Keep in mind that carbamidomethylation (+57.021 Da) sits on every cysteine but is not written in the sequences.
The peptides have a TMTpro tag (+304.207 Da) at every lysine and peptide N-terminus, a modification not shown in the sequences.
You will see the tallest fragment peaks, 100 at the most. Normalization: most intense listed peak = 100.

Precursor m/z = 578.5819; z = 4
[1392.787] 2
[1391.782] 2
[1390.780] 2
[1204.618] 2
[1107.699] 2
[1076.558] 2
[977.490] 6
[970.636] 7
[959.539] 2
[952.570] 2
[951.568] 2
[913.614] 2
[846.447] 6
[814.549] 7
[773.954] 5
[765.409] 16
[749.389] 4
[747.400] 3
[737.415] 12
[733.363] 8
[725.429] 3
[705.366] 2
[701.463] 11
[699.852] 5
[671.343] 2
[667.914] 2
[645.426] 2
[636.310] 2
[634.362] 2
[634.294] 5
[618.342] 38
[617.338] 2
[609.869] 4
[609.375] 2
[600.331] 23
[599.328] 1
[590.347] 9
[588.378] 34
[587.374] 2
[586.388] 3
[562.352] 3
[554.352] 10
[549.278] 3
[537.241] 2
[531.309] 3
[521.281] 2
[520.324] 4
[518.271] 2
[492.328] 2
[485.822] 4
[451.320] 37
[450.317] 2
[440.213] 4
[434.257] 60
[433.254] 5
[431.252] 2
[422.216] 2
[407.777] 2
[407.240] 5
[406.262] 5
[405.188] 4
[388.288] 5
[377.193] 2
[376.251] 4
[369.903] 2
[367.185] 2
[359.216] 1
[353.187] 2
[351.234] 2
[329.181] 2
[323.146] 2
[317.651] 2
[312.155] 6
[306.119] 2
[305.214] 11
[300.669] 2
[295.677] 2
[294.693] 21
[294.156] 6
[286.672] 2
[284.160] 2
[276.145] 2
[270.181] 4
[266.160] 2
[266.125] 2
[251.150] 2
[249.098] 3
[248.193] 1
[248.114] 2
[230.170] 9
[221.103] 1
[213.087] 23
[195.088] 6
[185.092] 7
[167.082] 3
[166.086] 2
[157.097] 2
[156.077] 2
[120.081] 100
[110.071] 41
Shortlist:
1) EPSFPDVQHGVLIHK, 99%
Modifications: only the fixed ones
Elemental formula: C94[13C]14H169N23[15N]4O28
Precursor error: +0.2 ppm
Share of listed intensity explained: 82%
Backbone bonds with an ion: 14 of 14
Source protein: Serine protease HTRA2, mitochondrial (HTRA2, O43464)
Location: 381-395
Protein's organism: Homo sapiens
Fragment matches:
110.071 → imm H
120.081 → imm F
157.097 → GV internal
167.082 → PS-H2O internal
185.092 → PS internal
195.088 → HG internal
213.087 → PD internal
251.150 → IH internal
266.125 → QH internal
270.181 → GVL internal
294.156 → HGV internal
294.693 → y2²⁺
305.214 → tag ion
312.155 → PDV internal
323.146 → QHG internal
351.234 → y3²⁺
369.903 → y7³⁺
406.262 → a1
407.240 → HGVL internal
407.777 → y4²⁺
422.216 → VQHG internal
434.257 → b1
440.213 → PDVQ internal
451.320 → y1
485.822 → y6²⁺
531.309 → b2
554.352 → y7²⁺
588.378 → y2
590.347 → a3
600.331 → b3-H2O
609.869 → y8-NH3²⁺
618.342 → b3
634.294 → PDVQHG internal
667.914 → y9²⁺
671.343 → b9²⁺
699.852 → b10²⁺
701.463 → y3
725.429 → y10²⁺
737.415 → a4
747.400 → b4-H2O
749.389 → b11²⁺
765.409 → b4
773.954 → y11²⁺
814.549 → y4
913.614 → y5
970.636 → y6
977.490 → b6
1076.558 → b7
1107.699 → y7
1204.618 → b8

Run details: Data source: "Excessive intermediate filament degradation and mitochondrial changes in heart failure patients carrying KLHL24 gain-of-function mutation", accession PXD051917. The sample under study is from Homo sapiens. The digesting enzyme was trypsin. Acquired on Orbitrap Exploris 480 with HCD.